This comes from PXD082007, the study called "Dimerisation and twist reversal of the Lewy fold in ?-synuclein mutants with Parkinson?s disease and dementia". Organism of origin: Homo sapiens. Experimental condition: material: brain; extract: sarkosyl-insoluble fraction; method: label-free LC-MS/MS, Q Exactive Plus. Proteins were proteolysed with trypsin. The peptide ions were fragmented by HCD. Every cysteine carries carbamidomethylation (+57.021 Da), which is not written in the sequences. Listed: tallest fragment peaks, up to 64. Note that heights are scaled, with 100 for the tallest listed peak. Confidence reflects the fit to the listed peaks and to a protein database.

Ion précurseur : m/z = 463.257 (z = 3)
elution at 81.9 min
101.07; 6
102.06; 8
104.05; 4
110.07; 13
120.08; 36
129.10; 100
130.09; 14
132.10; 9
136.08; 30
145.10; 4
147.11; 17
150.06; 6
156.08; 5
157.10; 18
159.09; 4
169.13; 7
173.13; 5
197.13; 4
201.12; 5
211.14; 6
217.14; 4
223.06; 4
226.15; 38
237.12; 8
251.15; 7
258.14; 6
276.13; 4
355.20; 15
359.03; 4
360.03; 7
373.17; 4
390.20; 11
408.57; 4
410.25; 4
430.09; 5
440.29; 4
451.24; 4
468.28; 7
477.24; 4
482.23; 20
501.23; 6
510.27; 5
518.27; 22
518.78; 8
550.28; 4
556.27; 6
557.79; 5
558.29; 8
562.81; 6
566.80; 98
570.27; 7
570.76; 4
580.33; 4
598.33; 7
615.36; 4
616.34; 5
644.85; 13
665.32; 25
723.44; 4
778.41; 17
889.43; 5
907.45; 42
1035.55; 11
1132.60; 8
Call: VGVPKEIFQNEK - firm, 99%
Modified residues: none
Calculated monoisotopic mass: 1386.7507 Da
Bonds covered: 9 of 11
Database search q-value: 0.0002
Source protein: NAD(P) transhydrogenase, mitochondrial (NNT, Q13423)
Protein's organism: Homo sapiens
Specificity: one end was not made by the enzyme
Order not fixed by the main ion series: F8-Q9, N10-E11
Assignments: 101.07 imm. Q, 102.06 imm. E, 120.08 imm. F, 129.10 a2+, 130.09 y1-NH3+, 147.11 y1+, 157.10 b2+, 169.13 internal VP-CO, 197.13 internal VP, 226.15 internal PK, 258.14 y2-H2O+, 355.20 internal PKE, 373.17 y3-NH3+, 390.20 y3+, 468.28 internal PKEI, 501.23 y4-NH3+, 557.79 y9-H2O++, 558.29 y9-NH3++, 566.80 y9++, 616.34 y10++, 644.85 y11++, 665.32 y5+, 723.44 b7+, 778.41 y6+, 889.43 y7-H2O+, 907.45 y7+, 1035.55 y8+, 1132.60 y9+